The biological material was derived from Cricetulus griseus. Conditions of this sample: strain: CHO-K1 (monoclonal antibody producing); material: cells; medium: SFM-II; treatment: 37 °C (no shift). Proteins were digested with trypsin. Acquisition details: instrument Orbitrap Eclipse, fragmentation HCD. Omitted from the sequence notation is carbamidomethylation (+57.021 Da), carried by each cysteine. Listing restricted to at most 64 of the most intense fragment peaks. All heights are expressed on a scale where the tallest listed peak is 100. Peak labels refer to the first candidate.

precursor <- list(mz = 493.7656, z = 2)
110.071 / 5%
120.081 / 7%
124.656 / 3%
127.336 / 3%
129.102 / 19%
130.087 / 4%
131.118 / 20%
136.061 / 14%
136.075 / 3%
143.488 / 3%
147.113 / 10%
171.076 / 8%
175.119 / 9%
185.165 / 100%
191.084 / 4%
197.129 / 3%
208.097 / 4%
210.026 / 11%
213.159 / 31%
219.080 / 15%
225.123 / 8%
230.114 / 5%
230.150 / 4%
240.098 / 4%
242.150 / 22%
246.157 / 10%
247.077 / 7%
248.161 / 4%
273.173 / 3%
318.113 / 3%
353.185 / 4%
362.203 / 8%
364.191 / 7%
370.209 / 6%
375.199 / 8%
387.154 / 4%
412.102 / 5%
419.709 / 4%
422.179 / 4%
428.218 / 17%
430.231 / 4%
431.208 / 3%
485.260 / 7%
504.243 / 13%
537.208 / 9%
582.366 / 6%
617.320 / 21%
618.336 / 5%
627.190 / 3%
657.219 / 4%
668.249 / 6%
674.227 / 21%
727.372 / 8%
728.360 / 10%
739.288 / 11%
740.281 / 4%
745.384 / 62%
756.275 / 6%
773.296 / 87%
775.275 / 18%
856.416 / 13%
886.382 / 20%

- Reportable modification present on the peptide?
  No, nothing to report.

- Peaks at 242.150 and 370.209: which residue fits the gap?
  Gap of 128.059 observed, consistent with residue mass 128.059 for glutamine (Q).

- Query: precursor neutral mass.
  Neutral mass: 985.517 Da; formula: (m/z − 1.00728) × 2.

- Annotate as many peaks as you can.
  175.12 → y1 +R
246.16 → y2 +A
375.20 → y3 +E
504.24 → y4 +E
617.32 → y5 +L
745.38 → y6 +Q
242.15 → b2 +LQ
370.21 → b3 +Q
727.37 → y6-H2O
728.36 → y6-NH3
364.19 → y6-H2O++
856.42 → y7-NH3
428.22 → y7-H2O++
225.12 → b2-NH3
353.19 → b3-NH3

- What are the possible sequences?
  LQQLEEAR 99%

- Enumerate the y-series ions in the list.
  y1, y2, y3, y4, y5 and y6.

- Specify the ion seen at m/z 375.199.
  It is y3 at m/z 375.199: the last 3 residues (EAR), charge 1+.

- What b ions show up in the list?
  b2 and b3.

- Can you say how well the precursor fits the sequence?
  The error is -2.6 ppm relative to the theoretical m/z of 493.7669.